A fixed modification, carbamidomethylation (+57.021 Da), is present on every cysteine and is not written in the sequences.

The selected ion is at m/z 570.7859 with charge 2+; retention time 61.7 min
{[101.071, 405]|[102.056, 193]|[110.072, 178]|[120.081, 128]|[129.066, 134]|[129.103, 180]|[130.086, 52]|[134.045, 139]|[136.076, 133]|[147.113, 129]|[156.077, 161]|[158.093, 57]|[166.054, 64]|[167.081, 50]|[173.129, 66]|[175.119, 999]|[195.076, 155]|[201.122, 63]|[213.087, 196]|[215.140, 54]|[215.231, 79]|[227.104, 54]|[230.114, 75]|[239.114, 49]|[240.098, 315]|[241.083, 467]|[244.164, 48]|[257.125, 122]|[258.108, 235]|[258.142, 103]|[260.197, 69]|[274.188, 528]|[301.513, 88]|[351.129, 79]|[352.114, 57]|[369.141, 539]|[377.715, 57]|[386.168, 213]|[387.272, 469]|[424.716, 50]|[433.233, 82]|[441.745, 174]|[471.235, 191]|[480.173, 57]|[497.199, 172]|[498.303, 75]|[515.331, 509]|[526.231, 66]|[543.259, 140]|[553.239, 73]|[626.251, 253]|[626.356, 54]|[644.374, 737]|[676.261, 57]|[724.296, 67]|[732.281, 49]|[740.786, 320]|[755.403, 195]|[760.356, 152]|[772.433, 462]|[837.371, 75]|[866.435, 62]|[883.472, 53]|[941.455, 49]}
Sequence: [-17.0265]-QEQQEQLVR
How sure: very high
Could also be: none found
Modified residues: cyclisation to pyroglutamate on the N-terminus | Chemical formula: C47H77N15O18 | Theoretical neutral mass: 1139.5571 Da | Intensity explained: 66% | Bonds covered: 7 of 8 | Organism: Gallus gallus
Ions assigned:
- y_1, 175.119
- y_5, 644.374
- b_3, 369.141
- y_2, 274.188
- y_4, 515.331
- y_3, 387.272
- b_2, 241.083
- y_6, 772.433
- imm. Q, 101.071
- EQ-H2O internal, 240.098
- EQ internal, 258.108
- EQQ internal, 386.168
- a_2, 213.087
- y_6-NH3, 755.403
- imm. E, 102.056
- y_7-H2O++, 441.745
- b_4, 497.199
- QQ internal, 257.125
- b_3-H2O, 351.129
- y_4-NH3, 498.303
- EQ-CO internal, 230.114
- b_3-NH3, 352.114
- y_1-NH3, 158.093
- y_6-H2O++, 377.715
- b_4-NH3, 480.173
- y_7-NH3, 883.472

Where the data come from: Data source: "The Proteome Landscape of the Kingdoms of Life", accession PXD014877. Sample details: organism: Gallus gallus; fraction: high-pH fraction 7. Enzyme: trypsin. Spectra were recorded on Q Exactive using HCD fragmentation.